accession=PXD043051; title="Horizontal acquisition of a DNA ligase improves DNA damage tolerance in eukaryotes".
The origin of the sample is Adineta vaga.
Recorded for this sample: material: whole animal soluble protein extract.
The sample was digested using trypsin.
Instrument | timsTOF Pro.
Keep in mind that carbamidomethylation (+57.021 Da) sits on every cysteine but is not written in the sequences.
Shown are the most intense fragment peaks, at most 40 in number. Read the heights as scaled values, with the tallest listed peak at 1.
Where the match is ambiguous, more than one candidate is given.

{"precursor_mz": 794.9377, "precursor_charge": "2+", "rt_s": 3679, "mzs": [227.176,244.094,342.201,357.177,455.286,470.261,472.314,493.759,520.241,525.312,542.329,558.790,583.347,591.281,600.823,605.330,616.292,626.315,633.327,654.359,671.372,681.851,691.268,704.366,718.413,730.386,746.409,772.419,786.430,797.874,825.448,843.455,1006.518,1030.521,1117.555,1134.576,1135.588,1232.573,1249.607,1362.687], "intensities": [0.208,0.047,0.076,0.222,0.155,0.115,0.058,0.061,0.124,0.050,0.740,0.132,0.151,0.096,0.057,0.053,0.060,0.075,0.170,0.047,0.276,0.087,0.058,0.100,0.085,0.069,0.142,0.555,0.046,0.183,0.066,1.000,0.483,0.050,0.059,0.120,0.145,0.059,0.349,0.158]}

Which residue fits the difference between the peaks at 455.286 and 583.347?
Gap of 128.061 observed, consistent with residue mass 128.059 for glutamine (Q).

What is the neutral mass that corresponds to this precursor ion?
1587.861 Da, where the mass equals 2 times (m/z − 1.00728).

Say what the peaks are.
227.176 [b_2+], 244.094 [internal DQ], 342.201 [internal LID], 357.177 [internal IDQ], 455.286 [b_4+], 470.261 [internal LIDQ], 520.241 [internal IDQY], 542.329 [y_5+], 558.790 [y_10-H2O++], 583.347 [b_5+], 671.372 [y_6+], 681.851 [y_12++], 718.413 [a_6+], 746.409 [b_6+], 772.419 [y_7+], 825.448 [y_8-H2O+], 843.455 [y_8+], 1006.518 [y_9+], 1117.555 [y_10-NH3+], 1134.576 [y_10+], 1135.588 [y_10+ isotope], 1232.573 [y_11-NH3+], 1249.607 [y_11+], 1362.687 [y_12+]

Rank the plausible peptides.
1. LLIDQYATEPNLAK - firm, 99%

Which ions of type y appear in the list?
y5, y6, y7, y8, y9, y10, y11 and y12.

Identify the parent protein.
Uncharacterized protein (EDS130_LOCUS5973, A0A813UJJ9, Adineta ricciae), residues 510 to 523; it is shared, with other genes numbering 11.

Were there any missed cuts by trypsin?
None were missed.

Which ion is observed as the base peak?
The annotation at m/z 843.455 is y_8+, which stands for the last 8 residues (ATEPNLAK), charge 1+.